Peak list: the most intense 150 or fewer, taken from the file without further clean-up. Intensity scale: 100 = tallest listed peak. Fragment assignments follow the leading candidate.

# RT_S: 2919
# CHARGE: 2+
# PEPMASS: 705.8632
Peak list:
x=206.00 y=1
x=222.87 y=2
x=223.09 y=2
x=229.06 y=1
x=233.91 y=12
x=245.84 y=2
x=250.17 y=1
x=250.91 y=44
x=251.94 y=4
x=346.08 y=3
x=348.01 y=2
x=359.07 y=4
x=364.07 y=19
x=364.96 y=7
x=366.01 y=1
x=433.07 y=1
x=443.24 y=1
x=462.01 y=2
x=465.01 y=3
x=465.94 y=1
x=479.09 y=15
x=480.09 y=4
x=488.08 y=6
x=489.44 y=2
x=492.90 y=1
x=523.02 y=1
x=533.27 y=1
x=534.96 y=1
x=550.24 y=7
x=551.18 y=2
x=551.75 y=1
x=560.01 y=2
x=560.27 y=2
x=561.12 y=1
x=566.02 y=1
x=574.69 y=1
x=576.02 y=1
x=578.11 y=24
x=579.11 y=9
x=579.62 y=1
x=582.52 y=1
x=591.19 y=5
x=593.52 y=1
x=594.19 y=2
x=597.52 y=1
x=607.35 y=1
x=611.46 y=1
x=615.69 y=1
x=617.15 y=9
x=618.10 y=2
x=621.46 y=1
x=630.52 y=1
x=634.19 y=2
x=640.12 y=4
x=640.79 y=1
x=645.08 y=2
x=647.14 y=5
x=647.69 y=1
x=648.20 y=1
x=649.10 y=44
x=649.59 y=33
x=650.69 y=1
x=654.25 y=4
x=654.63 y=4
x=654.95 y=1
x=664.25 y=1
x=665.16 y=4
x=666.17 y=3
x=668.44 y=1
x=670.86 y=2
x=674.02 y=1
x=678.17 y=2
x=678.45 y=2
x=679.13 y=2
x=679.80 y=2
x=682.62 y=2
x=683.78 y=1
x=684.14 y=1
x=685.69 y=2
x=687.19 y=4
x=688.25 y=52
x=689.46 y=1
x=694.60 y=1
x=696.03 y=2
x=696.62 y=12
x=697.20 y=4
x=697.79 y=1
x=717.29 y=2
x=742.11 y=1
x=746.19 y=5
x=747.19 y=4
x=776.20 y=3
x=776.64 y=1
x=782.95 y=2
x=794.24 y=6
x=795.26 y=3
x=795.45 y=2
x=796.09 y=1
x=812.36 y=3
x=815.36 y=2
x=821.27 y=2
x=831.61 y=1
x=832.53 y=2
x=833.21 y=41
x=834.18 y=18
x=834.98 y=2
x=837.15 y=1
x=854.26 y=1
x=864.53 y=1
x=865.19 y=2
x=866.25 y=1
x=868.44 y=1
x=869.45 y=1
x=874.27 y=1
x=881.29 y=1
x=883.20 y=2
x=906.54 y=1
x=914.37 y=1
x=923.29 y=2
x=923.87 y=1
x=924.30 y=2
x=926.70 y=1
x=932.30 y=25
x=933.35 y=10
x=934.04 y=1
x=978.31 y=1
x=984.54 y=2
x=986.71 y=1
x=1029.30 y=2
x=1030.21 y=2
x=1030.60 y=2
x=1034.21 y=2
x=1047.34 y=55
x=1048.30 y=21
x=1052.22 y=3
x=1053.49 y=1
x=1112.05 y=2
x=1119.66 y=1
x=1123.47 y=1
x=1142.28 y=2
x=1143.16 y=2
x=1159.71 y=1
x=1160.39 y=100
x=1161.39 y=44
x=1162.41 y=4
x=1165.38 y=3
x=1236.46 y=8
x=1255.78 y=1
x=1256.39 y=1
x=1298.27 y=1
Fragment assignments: y10 at 1160.39, y9 at 1047.34, y11 2+ at 649.10, y10 isotope at 1161.39, b2 at 250.91, y7 at 833.21, y8 at 932.30, b5 at 578.11, y9 isotope at 1048.30, b3 at 364.07, y7 isotope at 834.18, b4 at 479.09, b2-NH3 at 233.91, precursor-H2O 2+ at 696.62, y8 isotope at 933.35, b5 isotope at 579.11, y5 at 617.15, b11 at 1236.46, a5 at 550.24, b7 at 794.24, y4 at 488.08, y6 at 746.19, b6-H2O at 647.14, b4 isotope at 480.09, y3 at 359.07, b6 at 665.16, b3-H2O at 346.08, b10 at 1165.38, b9 at 1052.22, b7 isotope at 795.26, b7-H2O at 776.20, b8 at 923.29, y9-H2O at 1029.30, y5 isotope at 618.10
Proposed peptide: LHLDVSEEELAR
Match probability: 0.99
Modified residues: none | Monoisotopic mass: 1409.7151 Da | Precursor error: -2.3 ppm | Intensity explained: 67% | Bond coverage: 11 of 11 | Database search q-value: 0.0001

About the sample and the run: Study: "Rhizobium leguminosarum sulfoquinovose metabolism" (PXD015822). The sample was sourced from Rhizobium cf. leguminosarum. Sample conditions: material: whole cell lysate; treatment: sulfoquinovose. Enzyme used for proteolysis: trypsin. For these measurements the instrument was LTQ Orbitrap Elite and fragmentation was done by CID. Fragment m/z values are accurate only to about 0.5.